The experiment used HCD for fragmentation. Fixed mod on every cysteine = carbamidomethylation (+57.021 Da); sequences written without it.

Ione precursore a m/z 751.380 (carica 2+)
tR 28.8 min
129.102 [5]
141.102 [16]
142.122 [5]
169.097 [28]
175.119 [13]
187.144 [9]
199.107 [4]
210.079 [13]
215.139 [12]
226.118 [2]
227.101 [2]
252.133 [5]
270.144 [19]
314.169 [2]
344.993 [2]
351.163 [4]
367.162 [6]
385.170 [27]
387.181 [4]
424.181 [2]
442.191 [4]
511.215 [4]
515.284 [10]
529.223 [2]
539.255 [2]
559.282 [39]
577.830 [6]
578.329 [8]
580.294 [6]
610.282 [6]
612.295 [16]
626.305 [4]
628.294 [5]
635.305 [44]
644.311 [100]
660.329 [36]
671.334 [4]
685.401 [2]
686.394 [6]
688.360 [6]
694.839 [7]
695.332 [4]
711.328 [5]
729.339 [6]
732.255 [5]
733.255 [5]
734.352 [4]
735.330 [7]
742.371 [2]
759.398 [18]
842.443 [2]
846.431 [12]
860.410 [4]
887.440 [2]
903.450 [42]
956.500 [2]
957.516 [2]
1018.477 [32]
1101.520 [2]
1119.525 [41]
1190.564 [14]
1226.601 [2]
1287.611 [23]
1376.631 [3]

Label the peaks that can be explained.
175.119: y1 +R, 559.282: y5, 660.329: y6 +T, 759.398: y7 +V, 846.431: y8 +S, 903.450: y9 +G, 1018.477: y10 +D, 1119.525: y11 +T, 1190.564: y12 +A, 1287.611: y13 +P, 644.311: y13^2, 694.839: y14^2 +T, 215.139: b2 +IT, 1101.520: y11-H2O, 635.305: y13-H2O^2, 187.144: a2, 742.371: precursor-H2O^2, 141.102: internal PA-CO, 169.097: internal PA, 199.107: internal TP, 252.133: internal TPA-H2O, 270.144: internal TPA, 385.170: internal PATD, 442.191: internal PATDG, 529.223: internal PATDGS

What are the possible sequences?
ITPATDGSVTPATDR
Confidence: 99%
Also possible: none found

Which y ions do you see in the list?
y1, y5, y6, y7, y8, y9, y10, y11, y12, y13 and y14.

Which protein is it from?
CaM kinase-like vesicle-associated protein (CAMKV, Q8NCB2), residues 410 to 424.

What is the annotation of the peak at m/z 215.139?
m/z 215.139 is b2: the first 2 residues (IT), charge 1+.